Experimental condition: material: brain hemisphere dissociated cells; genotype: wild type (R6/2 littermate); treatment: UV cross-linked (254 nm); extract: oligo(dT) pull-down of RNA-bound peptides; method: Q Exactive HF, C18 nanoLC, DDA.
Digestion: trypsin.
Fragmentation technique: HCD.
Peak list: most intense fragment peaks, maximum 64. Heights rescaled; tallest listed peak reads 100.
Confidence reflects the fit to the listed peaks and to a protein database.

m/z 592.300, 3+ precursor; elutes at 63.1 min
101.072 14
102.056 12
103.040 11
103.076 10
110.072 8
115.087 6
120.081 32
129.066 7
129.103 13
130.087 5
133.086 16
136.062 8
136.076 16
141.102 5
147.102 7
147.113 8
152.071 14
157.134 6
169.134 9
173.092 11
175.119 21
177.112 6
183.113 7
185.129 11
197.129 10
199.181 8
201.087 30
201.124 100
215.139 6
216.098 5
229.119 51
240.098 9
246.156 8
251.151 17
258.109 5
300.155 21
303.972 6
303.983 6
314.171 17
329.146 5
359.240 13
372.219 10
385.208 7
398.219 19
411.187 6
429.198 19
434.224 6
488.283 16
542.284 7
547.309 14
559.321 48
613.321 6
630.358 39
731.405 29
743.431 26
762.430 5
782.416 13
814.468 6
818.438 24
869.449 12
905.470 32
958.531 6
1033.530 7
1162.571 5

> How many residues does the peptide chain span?
17 amino acid residues.

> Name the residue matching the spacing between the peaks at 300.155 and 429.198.
Observed difference: 129.043. Matching residue: glutamate (E). Residue mass: 129.043.

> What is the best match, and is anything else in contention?
- DLAELAEQSSTAAELAR (99%)

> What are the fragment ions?
101.07: immonium Q | 102.06: immonium E | 157.13: int(LA-CO) | 173.09: int(TA) | 175.12: y(1) | 185.13: int(LA) | 201.09: int(AE) | 201.12: a(2) | 216.10: int(QS) | 229.12: b(2) | 240.10: int(EQ-H2O) | 246.16: y(2) | 258.11: int(EQ) | 300.16: b(3) | 314.17: int(LAE) | 329.15: int(AEQ) | 359.24: y(3) | 385.21: int(AELA) | 411.19: b(4)-H2O | 429.20: b(4) | 488.28: y(4) | 542.28: b(5) | 559.32: y(5) | 613.32: b(6) | 630.36: y(6) | 731.41: y(7) | 818.44: y(8) | 905.47: y(9) | 1033.53: y(10) | 1162.57: y(11)